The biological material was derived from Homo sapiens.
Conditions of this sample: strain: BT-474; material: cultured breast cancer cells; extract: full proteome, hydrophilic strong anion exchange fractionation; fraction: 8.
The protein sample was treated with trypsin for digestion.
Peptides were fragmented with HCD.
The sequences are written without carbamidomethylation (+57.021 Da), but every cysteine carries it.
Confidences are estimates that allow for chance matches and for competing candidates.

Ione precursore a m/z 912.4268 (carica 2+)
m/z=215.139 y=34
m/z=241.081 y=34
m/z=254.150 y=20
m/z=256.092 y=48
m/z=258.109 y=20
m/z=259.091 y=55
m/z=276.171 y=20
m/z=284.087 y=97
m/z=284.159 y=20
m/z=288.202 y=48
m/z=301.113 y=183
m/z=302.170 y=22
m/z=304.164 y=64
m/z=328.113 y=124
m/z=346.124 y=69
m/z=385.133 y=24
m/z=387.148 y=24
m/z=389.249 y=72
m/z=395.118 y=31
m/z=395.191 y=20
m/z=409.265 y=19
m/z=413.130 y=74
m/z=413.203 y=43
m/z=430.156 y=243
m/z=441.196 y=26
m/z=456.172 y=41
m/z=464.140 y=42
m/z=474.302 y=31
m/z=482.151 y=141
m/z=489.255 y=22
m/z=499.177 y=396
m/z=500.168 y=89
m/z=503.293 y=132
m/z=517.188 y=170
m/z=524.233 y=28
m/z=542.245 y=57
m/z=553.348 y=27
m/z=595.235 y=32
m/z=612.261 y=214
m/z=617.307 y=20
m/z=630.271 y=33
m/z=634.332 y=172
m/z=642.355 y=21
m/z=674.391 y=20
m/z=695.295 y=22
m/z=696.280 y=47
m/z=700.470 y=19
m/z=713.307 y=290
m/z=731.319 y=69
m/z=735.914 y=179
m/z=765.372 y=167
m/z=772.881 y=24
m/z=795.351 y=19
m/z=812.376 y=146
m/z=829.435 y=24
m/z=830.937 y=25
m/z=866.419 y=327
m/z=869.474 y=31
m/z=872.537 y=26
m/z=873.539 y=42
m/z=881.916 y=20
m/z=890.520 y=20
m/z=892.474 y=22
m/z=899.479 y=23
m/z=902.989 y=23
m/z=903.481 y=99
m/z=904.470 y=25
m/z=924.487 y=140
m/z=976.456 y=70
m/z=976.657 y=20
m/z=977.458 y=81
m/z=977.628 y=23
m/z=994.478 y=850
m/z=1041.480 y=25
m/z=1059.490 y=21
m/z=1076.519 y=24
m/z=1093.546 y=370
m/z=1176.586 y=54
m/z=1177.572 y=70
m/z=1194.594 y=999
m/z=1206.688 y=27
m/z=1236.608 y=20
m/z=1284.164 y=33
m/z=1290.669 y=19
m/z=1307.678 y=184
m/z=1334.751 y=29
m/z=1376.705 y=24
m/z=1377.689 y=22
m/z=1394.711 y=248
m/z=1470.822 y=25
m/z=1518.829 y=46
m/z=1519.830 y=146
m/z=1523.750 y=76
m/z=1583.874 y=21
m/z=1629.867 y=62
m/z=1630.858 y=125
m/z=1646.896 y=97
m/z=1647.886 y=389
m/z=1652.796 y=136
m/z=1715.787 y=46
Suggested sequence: [Carbamyl]-QEESITVQTMMNTLR
ID confidence: fairly high
Not ruled out: n/a
Mods: carbamylation on the N-terminus; Monoisotopic mass: 1822.8553 Da; Mass error: -8.9 ppm; Backbone bonds with an ion: 13 of 14; Organism: Homo sapiens; Observed mass: 1822.839 Da; Order not shown by the fragments: L14-R15
Annotation: 1194.594: y10 | 994.478: y8 | 499.177: b4-H2O | 1093.546: y9 | 866.419: y7 | 713.307: b6-H2O | 1394.711: y12 | 430.156: b3 | 612.261: b5-H2O | 1307.678: y11 | 301.113: b2 | 634.332: y5 | 517.188: b4 | 765.372: y6 | 812.376: b7-H2O | 1652.796: y14 | 503.293: y4 | 328.113: int EES-H2O | 284.087: b2-NH3 | 977.458: y8-NH3 | 1523.750: y13 | 413.130: b3-NH3 | 389.249: y3 | 1177.572: y10-NH3 | 346.124: int EES | 731.319: b6 | 259.091: int EE | 1176.586: y10-H2O | 288.202: y2 | 215.139: int IT | 241.081: int EE-H2O | 630.271: b5 | 1041.480: b9-H2O | 1376.705: y12-H2O | 1076.519: y9-NH3 | 302.170: int SIT | 1377.689: y12-NH3 | 1059.490: b9 | 617.307: y5-NH3 | 284.159: int SIT-H2O